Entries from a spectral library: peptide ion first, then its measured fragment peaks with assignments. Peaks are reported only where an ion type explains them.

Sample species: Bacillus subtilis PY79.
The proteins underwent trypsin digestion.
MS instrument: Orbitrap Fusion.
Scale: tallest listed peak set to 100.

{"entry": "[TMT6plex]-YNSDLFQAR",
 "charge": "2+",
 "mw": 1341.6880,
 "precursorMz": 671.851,
 "mz_array": [101.071, 120.081, 136.076, 175.119, 229.130, 230.171, 246.157, 317.110, 357.189, 365.240, 374.216, 393.235, 430.195, 507.278, 521.285, 566.317, 594.311, 634.369, 663.341, 709.338, 749.397, 794.427, 822.422, 836.428, 933.447, 941.496, 950.472, 969.491, 1097.546],
 "intensity_array": [5, 28, 4, 29, 5, 72, 6, 5, 5, 10, 4, 11, 4, 8, 5, 4, 6, 54, 4, 100, 4, 6, 49, 6, 5, 11, 17, 19, 8],
 "assignment": ["immonium Q", "immonium F", "immonium Y", "y1", "y2-NH3", "cleaved tag", "y2", "internal-NSD", "y3-NH3", "a1", "y3", "b1", "internal-NSDL", "b2", "y4", "a3", "b3", "y5", "p-NH3^2", "b4", "y6", "a5", "b5", "y7", "y8-NH3", "a6", "y8", "b6", "b7"]}
Confidence: confident

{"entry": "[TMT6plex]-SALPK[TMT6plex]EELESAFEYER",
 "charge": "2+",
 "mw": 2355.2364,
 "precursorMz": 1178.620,
 "mz_array": [175.119, 230.171, 265.119, 277.119, 289.208, 293.114, 304.163, 317.203, 360.246, 370.230, 388.241, 450.200, 455.319, 467.226, 473.330, 501.325, 584.363, 596.269, 663.908, 713.406, 728.429, 743.338, 762.940, 771.945, 807.464, 814.376, 826.490, 880.998, 901.407, 927.642, 928.470, 945.519, 955.531, 955.638, 1030.450, 1084.679, 1143.534, 1169.627, 1213.721, 1272.577, 1401.619, 1455.841],
 "intensity_array": [30, 54, 4, 4, 11, 5, 4, 41, 35, 8, 100, 6, 5, 22, 30, 52, 6, 5, 6, 9, 12, 7, 5, 13, 12, 8, 8, 8, 34, 4, 37, 10, 9, 6, 8, 10, 20, 6, 6, 16, 10, 4],
 "assignment": ["y1", "cleaved tag", "internal-EY-CO", "internal-FE", "a1", "internal-EY", "y2", "b1", "a2", "b2-H2O", "b2", "y3-NH3", "internal-PK[TMT6plex]", "y3", "a3", "b3", "internal-PK[TMT6plex]E", "y4", "b8^2", "internal-PK[TMT6plex]EE", "b9^2", "y5", "b10-H2O^2", "b10^2", "b11^2", "y6", "internal-PK[TMT6plex]EEL", "b12^2", "y7", "a5", "y13^2", "b13^2", "internal-PK[TMT6plex]EELE", "b5", "y8", "b6", "y9", "p-H2O^2", "b7", "y10", "y11", "b9"]}
Confidence: probable

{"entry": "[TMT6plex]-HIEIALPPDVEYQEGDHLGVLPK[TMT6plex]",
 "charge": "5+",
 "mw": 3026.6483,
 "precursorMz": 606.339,
 "mz_array": [102.055, 110.072, 136.076, 213.088, 230.171, 310.141, 367.231, 376.277, 409.210, 473.330, 480.315, 538.253, 586.416, 609.358, 685.483, 694.449, 722.443, 742.505, 793.480, 855.589, 878.570, 906.565, 1403.792],
 "intensity_array": [4, 10, 16, 4, 45, 21, 8, 100, 5, 58, 5, 7, 8, 28, 2, 5, 29, 11, 60, 4, 4, 35, 3],
 "assignment": ["immonium E", "immonium H", "immonium Y", "internal-PD", "cleaved tag", "internal-PPD", "b1", "y1", "internal-PPDV", "y2", "b2", "internal-PPDVE", "y3", "b3", "y4", "a4", "b4", "y5", "b5", "y6", "a6", "b6", "y11-H2O"]}
Confidence: confident

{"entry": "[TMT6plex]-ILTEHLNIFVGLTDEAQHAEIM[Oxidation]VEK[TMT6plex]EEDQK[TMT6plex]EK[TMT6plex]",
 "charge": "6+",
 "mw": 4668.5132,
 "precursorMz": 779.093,
 "mz_array": [110.071, 120.081, 200.140, 209.104, 228.135, 230.171, 304.166, 315.260, 343.255, 375.204, 376.277, 456.339, 557.388, 658.436, 668.420, 686.431, 795.493, 805.480, 823.491, 908.576, 936.574, 973.615, 990.637, 1022.620, 1032.604, 1050.616, 1105.666, 1135.708, 1163.701, 1310.769, 1409.843, 1466.864, 1721.012, 1850.053, 1949.108, 2032.160, 2274.281, 2345.327, 2409.316, 2482.385],
 "intensity_array": [55, 16, 10, 6, 11, 22, 4, 6, 7, 5, 7, 8, 11, 10, 7, 85, 10, 6, 100, 5, 21, 5, 33, 9, 4, 97, 5, 13, 29, 11, 4, 11, 11, 6, 7, 17, 32, 59, 10, 28],
 "assignment": ["immonium H", "immonium F", "internal-LN-CO", "internal-HA", "internal-LN", "cleaved tag", "internal-FVG", "a1", "b1", "internal-NIF", "y1", "b2", "b3", "a4", "b4-H2O", "b4", "a5", "b5-H2O", "b5", "a6", "b6", "y4-NH3", "y4", "a7", "b7-H2O", "b7", "y5", "a8", "b8", "b9", "b10", "b11", "y8", "y9", "y10", "y11-CH4SO", "y13-CH4SO", "y14-CH4SO", "y14", "y15-CH4SO"]}
Confidence: confident

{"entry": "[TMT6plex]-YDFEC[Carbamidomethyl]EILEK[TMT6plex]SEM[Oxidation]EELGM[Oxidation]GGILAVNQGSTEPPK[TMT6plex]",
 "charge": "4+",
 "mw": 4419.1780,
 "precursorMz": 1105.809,
 "mz_array": [205.064, 230.171, 243.109, 262.086, 365.240, 376.277, 393.235, 473.330, 508.262, 552.372, 570.383, 655.332, 681.416, 699.426, 784.375, 800.475, 887.506, 944.410, 944.529, 1045.457, 1073.448, 1186.533, 1299.621, 1428.664, 1757.919, 1785.919, 1844.959, 1872.952, 1973.996, 2001.994, 2085.031, 2149.034, 2214.075, 2250.082, 2278.067, 2343.119, 2379.111, 2407.117, 2456.207, 2492.218, 2513.226, 2520.199, 2577.223, 2774.302, 2838.291],
 "intensity_array": [3, 20, 6, 2, 2, 47, 2, 38, 12, 4, 100, 3, 8, 7, 7, 4, 4, 3, 12, 2, 14, 10, 4, 5, 6, 33, 3, 11, 5, 28, 6, 8, 13, 3, 12, 26, 6, 38, 13, 4, 11, 17, 13, 16, 6],
 "assignment": ["internal-GM[Oxidation]", "cleaved tag", "internal-NQ", "internal-GM[Oxidation]G", "a1", "y1", "b1", "y2", "b2", "y3-H2O", "y3", "b3", "y4-H2O", "y4", "b4", "y5", "y6", "b5", "y7", "a6", "b6", "b7", "b8", "b9", "a10", "b10", "a11", "b11", "a12", "b12", "b13-CH4SO", "b13", "b14-CH4SO", "a14", "b14", "b15-CH4SO", "a15", "b15", "b16-CH4SO", "a16", "b17-CH4SO", "b16", "b17", "b20-CH4SO", "b20"]}
Confidence: probable

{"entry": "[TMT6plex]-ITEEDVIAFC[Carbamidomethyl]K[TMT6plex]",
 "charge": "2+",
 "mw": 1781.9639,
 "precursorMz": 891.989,
 "mz_array": [102.055, 120.081, 230.171, 315.260, 343.255, 376.277, 444.303, 475.169, 536.309, 573.346, 674.395, 683.376, 702.390, 754.414, 817.416, 867.500, 916.484, 966.568, 1029.569, 1081.593, 1100.601],
 "intensity_array": [3, 4, 100, 19, 15, 21, 10, 3, 12, 5, 3, 10, 4, 14, 51, 5, 16, 5, 10, 3, 5],
 "assignment": ["immonium E", "immonium F", "cleaved tag", "a1", "b1", "y1", "b2", "internal-TEED", "y2", "b3", "a4", "y3", "b4", "y4", "b5", "y5", "b6", "y6", "b7", "y7", "b8"]}
Confidence: confident